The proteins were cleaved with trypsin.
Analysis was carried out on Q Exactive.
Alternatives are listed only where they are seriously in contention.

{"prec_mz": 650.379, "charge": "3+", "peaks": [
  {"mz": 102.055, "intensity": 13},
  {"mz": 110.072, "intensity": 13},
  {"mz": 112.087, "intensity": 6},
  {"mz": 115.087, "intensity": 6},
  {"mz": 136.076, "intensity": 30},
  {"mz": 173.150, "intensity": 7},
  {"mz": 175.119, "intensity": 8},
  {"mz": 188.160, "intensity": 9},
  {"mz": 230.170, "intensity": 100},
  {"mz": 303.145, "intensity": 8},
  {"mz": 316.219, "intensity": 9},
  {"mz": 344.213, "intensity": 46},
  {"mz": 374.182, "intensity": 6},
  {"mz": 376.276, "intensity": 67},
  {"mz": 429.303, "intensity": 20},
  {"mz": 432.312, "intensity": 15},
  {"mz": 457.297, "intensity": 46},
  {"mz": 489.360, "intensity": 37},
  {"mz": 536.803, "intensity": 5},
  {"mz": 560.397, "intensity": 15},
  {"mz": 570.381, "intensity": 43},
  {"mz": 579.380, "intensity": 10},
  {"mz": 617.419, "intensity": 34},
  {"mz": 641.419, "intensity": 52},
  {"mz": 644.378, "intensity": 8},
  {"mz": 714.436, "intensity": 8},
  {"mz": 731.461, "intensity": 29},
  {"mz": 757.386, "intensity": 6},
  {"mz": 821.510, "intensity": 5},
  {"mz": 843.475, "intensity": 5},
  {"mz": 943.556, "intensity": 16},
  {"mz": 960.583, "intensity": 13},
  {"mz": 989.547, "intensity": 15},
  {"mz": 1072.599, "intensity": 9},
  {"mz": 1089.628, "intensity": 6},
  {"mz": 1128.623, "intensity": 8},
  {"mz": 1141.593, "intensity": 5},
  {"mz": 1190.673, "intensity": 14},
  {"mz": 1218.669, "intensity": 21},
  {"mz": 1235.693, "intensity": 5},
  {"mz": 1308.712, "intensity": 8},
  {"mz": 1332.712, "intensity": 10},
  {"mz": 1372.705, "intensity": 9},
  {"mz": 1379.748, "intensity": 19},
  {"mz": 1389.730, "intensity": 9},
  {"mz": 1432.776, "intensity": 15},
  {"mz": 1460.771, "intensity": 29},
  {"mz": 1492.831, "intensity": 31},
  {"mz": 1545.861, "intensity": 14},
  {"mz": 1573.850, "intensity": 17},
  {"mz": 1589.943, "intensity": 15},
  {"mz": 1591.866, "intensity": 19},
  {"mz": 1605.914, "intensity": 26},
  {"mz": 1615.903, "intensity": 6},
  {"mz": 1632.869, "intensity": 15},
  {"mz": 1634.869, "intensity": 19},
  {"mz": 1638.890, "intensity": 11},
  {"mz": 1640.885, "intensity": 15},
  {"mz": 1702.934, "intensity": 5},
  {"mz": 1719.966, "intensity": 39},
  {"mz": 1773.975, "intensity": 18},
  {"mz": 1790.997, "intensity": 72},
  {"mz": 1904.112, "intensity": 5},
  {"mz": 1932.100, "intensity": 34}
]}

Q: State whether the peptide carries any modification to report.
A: The answer is yes: a TMT 6/10/11-plex tag on the N-terminus and a TMT 6/10/11-plex tag on K13.

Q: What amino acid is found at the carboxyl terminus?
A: That is lysine (K).

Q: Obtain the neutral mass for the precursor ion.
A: The calculation (m/z − 1.00728) × 3 returns 1948.115 Da.

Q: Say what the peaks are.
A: {"102.055": "immonium E", "112.087": "immonium R-17", "136.076": "immonium Y", "230.170": "tag ion", "316.219": "a1", "344.213": "b1", "376.276": "y1", "429.303": "a2", "457.297": "b2", "489.360": "y2", "536.803": "b7-17^2+", "560.397": "y3", "570.381": "b3", "617.419": "y4", "641.419": "b4", "644.378": "precursor-18^3+", "714.436": "y5-17", "731.461": "y5", "843.475": "y6-17", "943.556": "b6-17", "960.583": "b6", "989.547": "y7", "1072.599": "b7-17", "1089.628": "b7", "1128.623": "y8-17", "1190.673": "a8", "1218.669": "b8", "1308.712": "y9", "1332.712": "b9", "1372.705": "b10-17", "1379.748": "y10", "1389.730": "b10", "1432.776": "a11", "1460.771": "b11", "1492.831": "y11", "1545.861": "a12", "1573.850": "b12", "1605.914": "y12"}

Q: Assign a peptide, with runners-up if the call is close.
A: [+229.1629]-NIIAYREENGAIK[+229.1629]
Certainty: firm

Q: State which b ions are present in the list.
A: b1, b2, b3, b4, b6, b7, b8, b9, b10, b11 and b12.